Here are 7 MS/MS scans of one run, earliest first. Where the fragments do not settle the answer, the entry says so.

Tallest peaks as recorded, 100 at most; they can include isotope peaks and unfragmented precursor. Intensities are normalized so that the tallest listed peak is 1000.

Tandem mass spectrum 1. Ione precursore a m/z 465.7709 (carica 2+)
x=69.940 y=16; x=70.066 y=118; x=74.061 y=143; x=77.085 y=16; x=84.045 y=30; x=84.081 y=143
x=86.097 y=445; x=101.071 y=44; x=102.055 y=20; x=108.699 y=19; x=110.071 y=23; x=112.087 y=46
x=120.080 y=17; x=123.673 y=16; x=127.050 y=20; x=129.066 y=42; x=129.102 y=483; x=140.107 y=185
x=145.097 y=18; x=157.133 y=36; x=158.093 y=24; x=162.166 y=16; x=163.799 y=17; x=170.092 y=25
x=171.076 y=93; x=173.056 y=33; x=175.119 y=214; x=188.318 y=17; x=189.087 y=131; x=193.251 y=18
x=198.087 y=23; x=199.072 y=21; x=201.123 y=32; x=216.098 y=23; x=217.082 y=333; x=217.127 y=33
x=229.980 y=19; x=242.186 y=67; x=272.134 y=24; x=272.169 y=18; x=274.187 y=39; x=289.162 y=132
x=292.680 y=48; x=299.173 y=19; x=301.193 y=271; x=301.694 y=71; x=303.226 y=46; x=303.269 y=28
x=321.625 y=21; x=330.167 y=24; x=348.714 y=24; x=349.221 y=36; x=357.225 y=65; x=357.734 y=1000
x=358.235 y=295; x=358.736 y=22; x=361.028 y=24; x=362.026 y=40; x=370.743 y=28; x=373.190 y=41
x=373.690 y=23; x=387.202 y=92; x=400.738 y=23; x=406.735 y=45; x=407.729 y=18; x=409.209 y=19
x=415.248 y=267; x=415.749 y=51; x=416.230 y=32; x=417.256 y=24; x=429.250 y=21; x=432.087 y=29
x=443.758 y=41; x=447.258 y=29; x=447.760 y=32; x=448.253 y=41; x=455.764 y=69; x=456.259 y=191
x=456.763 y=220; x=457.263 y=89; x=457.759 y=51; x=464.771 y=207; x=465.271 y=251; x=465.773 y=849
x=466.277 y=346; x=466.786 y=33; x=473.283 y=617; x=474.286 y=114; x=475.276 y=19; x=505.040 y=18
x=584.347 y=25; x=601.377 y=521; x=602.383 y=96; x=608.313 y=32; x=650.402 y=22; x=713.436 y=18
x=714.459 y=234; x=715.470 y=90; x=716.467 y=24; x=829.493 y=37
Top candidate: TDLKK(prop)NR (90%)
Mods: propionylation on K5
Mass error: -2.3 ppm
Neutral mass: 929.527 Da
Explained peaks: 357.734 y5(2+) | 465.773 prec(2+) | 473.283 y3 | 601.377 y4 | 86.097 imm. L/I | 466.277 prec(2+) M+1 | 217.082 b2 | 358.235 y5(2+) M+1 | 301.193 y4(2+) | 415.248 y6(2+) | 714.459 y5 | 456.763 prec-H2O(2+) | 175.119 y1 | 456.259 y3-NH3 | 84.081 imm. K-NH3 | 74.061 a1 | 289.162 y2 | 189.087 a2 | 474.286 y3 M+1 | 602.383 y4 M+1 | 457.263 prec-H2O(2+) M+1 | 301.694 y4(2+) M+1 | 242.186 internal-LK | 415.749 y6(2+) M+1 | 292.680 y4-NH3(2+) | 112.087 imm. R-NH3 | 406.735 y6-NH3(2+) | 829.493 y6 | 349.221 y5-NH3(2+) | 584.347 y4-NH3 | 272.134 y2-NH3 | 330.167 b3 | 158.093 y1-NH3 | 358.736 y5(2+) M+2 | 199.072 b2-H2O | 299.173 internal-K(prop)N

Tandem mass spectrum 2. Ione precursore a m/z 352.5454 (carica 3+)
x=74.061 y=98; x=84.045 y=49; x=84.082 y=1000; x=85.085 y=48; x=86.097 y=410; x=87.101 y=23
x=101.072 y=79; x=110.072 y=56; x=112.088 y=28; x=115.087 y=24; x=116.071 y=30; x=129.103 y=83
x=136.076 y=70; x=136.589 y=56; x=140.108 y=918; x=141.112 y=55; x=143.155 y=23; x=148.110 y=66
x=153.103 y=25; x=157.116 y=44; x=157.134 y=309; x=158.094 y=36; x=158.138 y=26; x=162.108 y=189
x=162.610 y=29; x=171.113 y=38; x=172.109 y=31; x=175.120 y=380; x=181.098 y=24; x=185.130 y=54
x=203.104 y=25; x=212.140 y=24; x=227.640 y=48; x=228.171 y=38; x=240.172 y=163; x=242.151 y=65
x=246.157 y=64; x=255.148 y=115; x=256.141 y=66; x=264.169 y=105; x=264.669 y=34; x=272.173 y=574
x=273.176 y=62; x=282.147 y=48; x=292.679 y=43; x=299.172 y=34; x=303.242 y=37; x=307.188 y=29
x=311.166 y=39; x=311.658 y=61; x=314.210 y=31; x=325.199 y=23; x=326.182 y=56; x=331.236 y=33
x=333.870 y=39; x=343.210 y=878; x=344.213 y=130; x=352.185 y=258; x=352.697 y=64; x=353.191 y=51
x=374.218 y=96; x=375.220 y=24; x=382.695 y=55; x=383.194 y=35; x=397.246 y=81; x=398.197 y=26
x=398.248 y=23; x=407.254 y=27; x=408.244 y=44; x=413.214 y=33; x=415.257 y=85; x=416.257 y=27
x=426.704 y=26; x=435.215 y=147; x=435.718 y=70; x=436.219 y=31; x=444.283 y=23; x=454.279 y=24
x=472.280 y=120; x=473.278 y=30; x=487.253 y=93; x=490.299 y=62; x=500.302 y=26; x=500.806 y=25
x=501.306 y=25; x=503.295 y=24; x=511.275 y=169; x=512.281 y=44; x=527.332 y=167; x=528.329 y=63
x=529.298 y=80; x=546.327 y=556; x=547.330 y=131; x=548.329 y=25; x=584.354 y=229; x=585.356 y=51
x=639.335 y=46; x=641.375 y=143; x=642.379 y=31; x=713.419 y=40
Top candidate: KK(prop)DTLAPAR (50%); alternatively K(prop)KDTLAPAR (25%); alternatively another sequence or form (25%)
Positional isomers that this scan does not fully resolve.
Neutral mass: 1054.614 Da
Explained peaks, taking the likeliest candidate: 84.082 imm. K-NH3 | 343.210 y3 | 86.097 imm. L/I | 175.120 y1 | 527.332 y5 | 344.213 y3 M+1 | 264.169 y5(2+) | 74.061 imm. T | 529.298 b4 | 148.110 b2-H2O(2+) | 246.157 y2 | 326.182 y3-NH3 | 85.085 imm. K-NH3 M+1 | 157.116 b2(2+) | 713.419 b6 | 158.094 y1-NH3 | 264.669 y5(2+) M+1 | 172.109 y3(2+) | 112.088 imm. R-NH3 | 501.306 a4 | 325.199 y3-H2O | 87.101 imm. L/I M+1

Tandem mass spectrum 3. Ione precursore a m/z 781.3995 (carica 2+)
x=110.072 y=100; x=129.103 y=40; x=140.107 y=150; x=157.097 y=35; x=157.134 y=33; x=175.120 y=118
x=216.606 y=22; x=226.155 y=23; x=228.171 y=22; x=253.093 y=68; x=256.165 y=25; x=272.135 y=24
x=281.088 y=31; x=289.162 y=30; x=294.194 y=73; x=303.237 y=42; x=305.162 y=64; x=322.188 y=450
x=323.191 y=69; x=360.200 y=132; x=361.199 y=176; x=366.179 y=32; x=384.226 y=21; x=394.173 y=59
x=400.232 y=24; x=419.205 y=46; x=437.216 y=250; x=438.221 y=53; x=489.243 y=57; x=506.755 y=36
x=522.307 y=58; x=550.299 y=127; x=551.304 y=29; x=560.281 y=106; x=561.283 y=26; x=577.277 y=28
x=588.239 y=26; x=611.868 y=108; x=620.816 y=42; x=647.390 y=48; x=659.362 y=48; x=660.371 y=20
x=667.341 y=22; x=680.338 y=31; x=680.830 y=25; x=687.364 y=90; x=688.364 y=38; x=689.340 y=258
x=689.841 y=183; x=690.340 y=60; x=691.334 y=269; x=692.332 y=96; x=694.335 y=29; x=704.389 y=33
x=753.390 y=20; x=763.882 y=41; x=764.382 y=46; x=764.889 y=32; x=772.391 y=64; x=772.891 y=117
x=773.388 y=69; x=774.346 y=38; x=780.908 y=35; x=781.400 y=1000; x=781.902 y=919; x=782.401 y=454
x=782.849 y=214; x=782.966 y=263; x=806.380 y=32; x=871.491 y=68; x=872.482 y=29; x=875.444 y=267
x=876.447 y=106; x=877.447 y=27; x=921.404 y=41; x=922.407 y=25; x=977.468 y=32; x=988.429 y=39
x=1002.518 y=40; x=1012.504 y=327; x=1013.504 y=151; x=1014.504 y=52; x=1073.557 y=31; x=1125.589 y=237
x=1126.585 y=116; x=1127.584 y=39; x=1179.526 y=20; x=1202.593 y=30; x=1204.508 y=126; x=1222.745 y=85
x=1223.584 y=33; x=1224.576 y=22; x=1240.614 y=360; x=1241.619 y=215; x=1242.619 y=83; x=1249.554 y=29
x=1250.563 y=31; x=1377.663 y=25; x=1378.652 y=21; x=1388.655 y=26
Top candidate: K(prop)HDLHK(prop)MAEANR (85%); alternatively another sequence or form (15%)
Mods: propionylation on K1 and propionylation on K6
Mass error: +0.9 ppm
Neutral mass: 1560.784 Da
Explained peaks: 781.400 prec(2+) | 781.902 prec(2+) M+1 | 782.401 prec(2+) M+2 | 322.188 b2 | 1240.614 y10 | 1012.504 y8 | 875.444 y7 | 689.340 y11(2+) | 437.216 b3 | 1125.589 y9 | 1241.619 y10 M+1 | 689.841 y11(2+) M+1 | 1013.504 y8 M+1 | 360.200 y3 | 550.299 b4 | 175.120 y1 | 772.891 prec-NH3(2+) | 1126.585 y9 M+1 | 876.447 y7 M+1 | 560.281 y5 | 110.072 imm. H | 687.364 b5 | 1242.619 y10 M+2 | 294.194 a2 | 323.191 b2 M+1 | 773.388 prec-NH3(2+) M+1 | 253.093 internal-HD | 871.491 b6 | 305.162 b2-NH3 | 772.391 prec-H2O(2+) | 690.340 y11(2+) M+2 | 522.307 a4 | 489.243 y4 | 438.221 b3 M+1 | 1014.504 y8 M+2 | 659.362 a5 | 419.205 b3-H2O | 620.816 y10(2+) | 1002.518 b7 | 1127.584 y9 M+2 | 688.364 b5 M+1 | 506.755 y8(2+) | 157.134 a1 | 1223.584 y10-NH3 | 366.179 internal-HDL | 1073.557 b8 | 680.338 y11-H2O(2+) | 1202.593 b9 | 289.162 y2 | 551.304 b4 M+1 | 694.335 b11(2+) | 877.447 y7 M+2 | 561.283 y5 M+1 | 680.830 y11-NH3(2+) | 1377.663 y11 | 272.135 y2-NH3 | 660.371 a5 M+1

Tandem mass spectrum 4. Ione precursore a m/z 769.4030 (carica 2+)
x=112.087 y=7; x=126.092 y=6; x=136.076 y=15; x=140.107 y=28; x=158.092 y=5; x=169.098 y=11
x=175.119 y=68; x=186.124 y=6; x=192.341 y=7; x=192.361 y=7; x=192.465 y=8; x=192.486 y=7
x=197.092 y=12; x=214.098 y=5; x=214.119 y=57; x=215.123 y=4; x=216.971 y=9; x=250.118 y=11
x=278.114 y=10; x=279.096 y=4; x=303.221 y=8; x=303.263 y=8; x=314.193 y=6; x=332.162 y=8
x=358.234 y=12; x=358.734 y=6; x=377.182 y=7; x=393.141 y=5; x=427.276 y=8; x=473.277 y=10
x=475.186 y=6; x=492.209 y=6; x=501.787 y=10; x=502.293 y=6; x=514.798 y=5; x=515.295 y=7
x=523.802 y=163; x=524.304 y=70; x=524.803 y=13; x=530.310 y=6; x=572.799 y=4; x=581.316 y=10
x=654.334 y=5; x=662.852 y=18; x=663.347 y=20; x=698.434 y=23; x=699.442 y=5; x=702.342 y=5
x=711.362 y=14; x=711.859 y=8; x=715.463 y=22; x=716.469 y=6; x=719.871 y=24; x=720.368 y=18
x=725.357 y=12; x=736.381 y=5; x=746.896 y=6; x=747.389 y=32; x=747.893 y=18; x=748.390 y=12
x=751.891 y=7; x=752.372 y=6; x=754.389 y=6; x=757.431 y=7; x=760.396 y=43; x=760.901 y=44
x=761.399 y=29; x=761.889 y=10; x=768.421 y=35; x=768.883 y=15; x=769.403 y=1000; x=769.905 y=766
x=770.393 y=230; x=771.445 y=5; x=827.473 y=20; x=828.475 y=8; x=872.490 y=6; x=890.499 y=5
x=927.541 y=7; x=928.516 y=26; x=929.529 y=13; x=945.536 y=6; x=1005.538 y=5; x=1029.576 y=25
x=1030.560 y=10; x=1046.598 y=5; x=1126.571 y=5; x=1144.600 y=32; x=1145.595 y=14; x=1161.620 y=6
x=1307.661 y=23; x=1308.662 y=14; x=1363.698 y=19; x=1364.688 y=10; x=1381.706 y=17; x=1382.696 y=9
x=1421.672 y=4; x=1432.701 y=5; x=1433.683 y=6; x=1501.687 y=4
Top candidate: VNYDTTESK(prop)LRR (90%)
Mods: propionylation on K9
Mass error: +1.2 ppm
Neutral mass: 1536.791 Da
Explained peaks: 769.403 prec(2+) | 769.905 prec(2+) M+1 | 523.802 y8(2+) | 524.304 y8(2+) M+1 | 175.119 y1 | 214.119 b2 | 760.901 prec-NH3(2+) | 760.396 prec-H2O(2+) | 1144.600 y9-NH3 | 761.399 prec-NH3(2+) M+1 | 928.516 y7-NH3 | 1029.576 y8-NH3 | 719.871 y11(2+) | 1307.661 y10-NH3 | 698.434 y5-NH3 | 715.463 y5 | 827.473 y6-NH3 | 1363.698 b11 | 662.852 y10(2+) | 720.368 y11(2+) M+1 | 136.076 imm. Y | 1145.595 y9-NH3 M+1 | 711.362 y11-NH3(2+) | 1308.662 y10-NH3 M+1 | 524.803 y8(2+) M+2 | 197.092 b2-NH3 | 250.118 internal-NY-CO | 581.316 y9(2+) | 473.277 y7(2+) | 278.114 internal-NY | 711.859 y11-NH3(2+) M+1 | 828.475 y6-NH3 M+1 | 427.276 y3-NH3 | 377.182 b3 | 112.087 imm. R-NH3 | 927.541 y7-H2O | 515.295 y8-NH3(2+) | 492.209 b4 | 716.469 y5 M+1 | 475.186 b4-NH3 | 186.124 a2 | 314.193 y2-NH3 | 945.536 y7 | 1161.620 y9 | 1046.598 y8 | 699.442 y5-NH3 M+1 | 654.334 y10-NH3(2+) | 393.141 internal-NYD | 158.092 y1-NH3 | 514.798 y8-H2O(2+) | 215.123 b2 M+1 | 572.799 y9-NH3(2+) | 279.096 internal-YD

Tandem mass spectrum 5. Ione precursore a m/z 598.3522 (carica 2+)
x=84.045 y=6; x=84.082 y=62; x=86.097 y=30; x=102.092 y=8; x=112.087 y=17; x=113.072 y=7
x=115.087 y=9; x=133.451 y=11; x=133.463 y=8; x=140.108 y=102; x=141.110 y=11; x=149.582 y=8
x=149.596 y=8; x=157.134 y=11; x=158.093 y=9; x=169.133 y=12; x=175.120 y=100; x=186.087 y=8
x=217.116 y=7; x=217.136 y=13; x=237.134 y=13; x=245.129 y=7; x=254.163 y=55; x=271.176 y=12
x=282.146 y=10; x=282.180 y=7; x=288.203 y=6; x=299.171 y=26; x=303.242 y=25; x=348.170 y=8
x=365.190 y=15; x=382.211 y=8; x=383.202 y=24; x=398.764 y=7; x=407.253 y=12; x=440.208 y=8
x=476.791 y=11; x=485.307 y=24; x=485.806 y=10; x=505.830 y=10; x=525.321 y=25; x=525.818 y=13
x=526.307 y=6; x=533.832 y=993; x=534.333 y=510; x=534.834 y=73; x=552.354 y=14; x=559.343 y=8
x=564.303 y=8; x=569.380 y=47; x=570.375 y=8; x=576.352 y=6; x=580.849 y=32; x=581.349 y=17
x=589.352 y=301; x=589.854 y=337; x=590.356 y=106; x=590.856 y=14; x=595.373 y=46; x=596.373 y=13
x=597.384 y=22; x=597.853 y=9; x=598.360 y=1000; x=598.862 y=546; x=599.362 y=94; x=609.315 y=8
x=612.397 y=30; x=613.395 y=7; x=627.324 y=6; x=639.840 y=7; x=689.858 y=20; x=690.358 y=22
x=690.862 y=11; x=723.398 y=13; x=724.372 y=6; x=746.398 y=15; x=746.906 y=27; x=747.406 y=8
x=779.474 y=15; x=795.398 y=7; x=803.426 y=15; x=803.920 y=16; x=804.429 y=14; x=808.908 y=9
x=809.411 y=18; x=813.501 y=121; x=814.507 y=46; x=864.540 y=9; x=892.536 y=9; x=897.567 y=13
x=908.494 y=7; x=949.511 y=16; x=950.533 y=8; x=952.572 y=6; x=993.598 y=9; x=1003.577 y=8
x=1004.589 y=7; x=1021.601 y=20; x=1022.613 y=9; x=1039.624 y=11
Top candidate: EPRPFPK(prop)LR (90%)
Mods: propionylation on K7
Mass error: +2.1 ppm
Neutral mass: 1194.690 Da
Explained peaks: 533.832 y8(2+) | 534.333 y8(2+) M+1 | 589.854 prec-H2O(2+) M+1 | 589.352 prec-H2O(2+) | 813.501 y6 | 590.356 prec-H2O(2+) M+2 | 175.120 y1 | 534.834 y8(2+) M+2 | 254.163 internal-PR | 569.380 y4 | 814.507 y6 M+1 | 86.097 imm. L/I | 525.321 y8-NH3(2+) | 383.202 b3 | 485.307 y7(2+) | 1021.601 b8 | 112.087 imm. R-NH3 | 365.190 b3-H2O | 590.856 prec-H2O(2+) M+3 | 552.354 y4-NH3 | 217.136 internal-PF-CO | 525.818 y8-NH3(2+) M+1 | 407.253 y6(2+) | 271.176 y2-NH3 | 476.791 y7-NH3(2+) | 485.806 y7(2+) M+1 | 1022.613 b8 M+1 | 158.093 y1-NH3 | 993.598 a8 | 609.315 b5-H2O | 1003.577 b8-H2O | 908.494 b7 | 245.129 internal-PF | 1004.589 b8-H2O M+1 | 952.572 y7-NH3 | 288.203 y2 | 526.307 internal-PFPK(prop) | 627.324 b5 | 84.045 imm. E-H2O | 724.372 b6

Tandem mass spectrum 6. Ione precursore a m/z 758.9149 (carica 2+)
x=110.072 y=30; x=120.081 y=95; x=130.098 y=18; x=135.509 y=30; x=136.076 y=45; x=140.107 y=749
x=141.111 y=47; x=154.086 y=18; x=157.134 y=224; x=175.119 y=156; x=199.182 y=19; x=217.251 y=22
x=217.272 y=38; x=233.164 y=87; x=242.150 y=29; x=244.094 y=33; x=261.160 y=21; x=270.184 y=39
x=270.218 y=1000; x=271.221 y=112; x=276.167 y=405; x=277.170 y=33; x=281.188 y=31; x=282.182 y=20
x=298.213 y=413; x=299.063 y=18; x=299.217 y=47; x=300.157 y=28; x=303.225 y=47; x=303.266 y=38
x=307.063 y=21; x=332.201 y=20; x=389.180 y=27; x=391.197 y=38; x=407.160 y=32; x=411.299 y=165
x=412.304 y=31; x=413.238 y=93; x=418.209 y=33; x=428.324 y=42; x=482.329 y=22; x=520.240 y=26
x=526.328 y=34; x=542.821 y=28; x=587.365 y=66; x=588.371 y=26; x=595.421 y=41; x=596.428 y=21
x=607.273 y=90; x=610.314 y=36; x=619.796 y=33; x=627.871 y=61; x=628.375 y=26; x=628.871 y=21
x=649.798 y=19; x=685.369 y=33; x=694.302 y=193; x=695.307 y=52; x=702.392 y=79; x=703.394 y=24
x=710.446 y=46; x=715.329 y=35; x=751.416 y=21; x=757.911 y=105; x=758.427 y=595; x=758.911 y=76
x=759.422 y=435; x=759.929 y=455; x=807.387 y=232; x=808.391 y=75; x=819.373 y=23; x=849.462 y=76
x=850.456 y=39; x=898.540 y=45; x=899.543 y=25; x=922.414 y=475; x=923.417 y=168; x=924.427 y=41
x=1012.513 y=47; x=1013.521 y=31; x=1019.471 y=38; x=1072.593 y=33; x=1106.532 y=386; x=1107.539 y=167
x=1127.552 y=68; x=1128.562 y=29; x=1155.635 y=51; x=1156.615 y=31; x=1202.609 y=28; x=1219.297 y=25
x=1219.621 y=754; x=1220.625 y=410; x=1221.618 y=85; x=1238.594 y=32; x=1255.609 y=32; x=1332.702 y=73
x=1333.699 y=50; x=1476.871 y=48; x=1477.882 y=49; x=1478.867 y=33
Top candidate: K(prop)ILK(prop)DLSSEDTR (90%)
Mods: propionylation on K1 and propionylation on K4
Mass error: +0.5 ppm
Neutral mass: 1515.815 Da
Explained peaks: 270.218 a2 | 1219.621 y10 | 922.414 y8 | 298.213 b2 | 1220.625 y10 M+1 | 276.167 y2 | 1106.532 y9 | 807.387 y7 | 157.134 a1 | 694.302 y6 | 923.417 y8 M+1 | 1107.539 y9 M+1 | 411.299 b3 | 175.119 y1 | 271.221 a2 M+1 | 413.238 internal-LK(prop)D | 607.273 y5 | 1221.618 y10 M+2 | 808.391 y7 M+1 | 1332.702 y11 | 695.307 y6 M+1 | 1333.699 y11 M+1 | 299.217 b2 M+1 | 710.446 b5 | 595.421 b4 | 924.427 y8 M+2 | 391.197 y3 | 610.314 y10(2+) | 526.328 internal-ILK(prop)D | 277.170 y2 M+1 | 412.304 b3 M+1 | 281.188 b2-NH3 | 300.157 internal-K(prop)D | 520.240 y4 | 596.428 b4 M+1

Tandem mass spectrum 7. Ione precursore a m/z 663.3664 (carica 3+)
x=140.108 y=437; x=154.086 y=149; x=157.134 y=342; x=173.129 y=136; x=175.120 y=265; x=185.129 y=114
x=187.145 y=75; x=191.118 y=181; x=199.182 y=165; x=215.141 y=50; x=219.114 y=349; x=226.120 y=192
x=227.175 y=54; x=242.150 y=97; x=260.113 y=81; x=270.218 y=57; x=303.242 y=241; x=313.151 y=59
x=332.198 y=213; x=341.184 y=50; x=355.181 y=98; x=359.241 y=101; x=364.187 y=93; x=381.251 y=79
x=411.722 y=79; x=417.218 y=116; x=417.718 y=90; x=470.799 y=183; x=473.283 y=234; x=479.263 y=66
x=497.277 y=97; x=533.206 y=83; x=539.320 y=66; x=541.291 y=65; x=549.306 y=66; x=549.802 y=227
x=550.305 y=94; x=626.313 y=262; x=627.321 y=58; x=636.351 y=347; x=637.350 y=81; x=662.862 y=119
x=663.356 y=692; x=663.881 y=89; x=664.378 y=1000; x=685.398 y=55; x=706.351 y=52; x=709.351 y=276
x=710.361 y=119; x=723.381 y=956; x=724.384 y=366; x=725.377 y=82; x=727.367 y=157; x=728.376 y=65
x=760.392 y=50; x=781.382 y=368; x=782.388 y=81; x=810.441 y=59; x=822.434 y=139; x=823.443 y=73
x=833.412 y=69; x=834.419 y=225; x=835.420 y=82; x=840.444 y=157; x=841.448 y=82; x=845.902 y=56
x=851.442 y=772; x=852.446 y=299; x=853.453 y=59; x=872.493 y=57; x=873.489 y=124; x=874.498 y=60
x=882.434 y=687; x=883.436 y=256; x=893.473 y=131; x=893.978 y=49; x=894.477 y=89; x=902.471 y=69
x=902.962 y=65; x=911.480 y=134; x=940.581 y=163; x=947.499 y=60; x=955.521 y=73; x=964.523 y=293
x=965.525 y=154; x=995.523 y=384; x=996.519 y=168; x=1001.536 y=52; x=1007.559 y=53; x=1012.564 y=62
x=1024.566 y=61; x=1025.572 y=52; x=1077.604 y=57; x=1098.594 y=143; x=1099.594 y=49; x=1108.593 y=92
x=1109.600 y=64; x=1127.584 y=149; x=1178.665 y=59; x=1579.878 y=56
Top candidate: ALPQSK(prop)ETLLQSYNK(prop)R (90%)
Mods: propionylation on K6 and propionylation on K15
Mass error: +1.8 ppm
Neutral mass: 1987.077 Da
Explained peaks: 723.381 y5 | 851.442 y6 | 724.384 y5 M+1 | 636.351 y4 | 157.134 a2 | 852.446 y6 M+1 | 964.523 y7 | 175.120 y1 | 626.313 internal-PQSK(prop)E | 473.283 y3 | 834.419 y6-NH3 | 332.198 b6-H2O(2+) | 727.367 internal-PQSK(prop)ET | 965.525 y7 M+1 | 911.480 b8 | 893.473 b8-H2O | 417.218 y6-H2O(2+) | 185.129 b2 | 359.241 y2 | 497.277 b5 | 417.718 y6-H2O(2+) M+1 | 894.477 b8-H2O M+1 | 835.420 y6-NH3 M+1 | 637.350 y4 M+1 | 902.471 y14(2+) | 479.263 b5-H2O | 728.376 internal-PQSK(prop)ET M+1 | 1024.566 b9 | 947.499 y7-NH3 | 313.151 internal-PQS | 1178.665 y9 | 810.441 b7 | 853.453 y6 M+2 | 627.321 internal-PQSK(prop)E M+1 | 1077.604 y8 | 1007.559 b9-NH3 | 1025.572 b9 M+1 | 706.351 y5-NH3

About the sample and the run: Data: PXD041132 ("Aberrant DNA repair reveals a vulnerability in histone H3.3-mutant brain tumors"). Source species: Homo sapiens. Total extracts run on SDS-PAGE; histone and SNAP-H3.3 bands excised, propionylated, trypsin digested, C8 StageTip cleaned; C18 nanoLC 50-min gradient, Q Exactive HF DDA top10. Sample conditions: strain: U2OS; material: cells (histone gel bands from total extract). Protein digestion was performed with trypsin. Fragmentation was carried out by HCD, with Q Exactive HF as the instrument.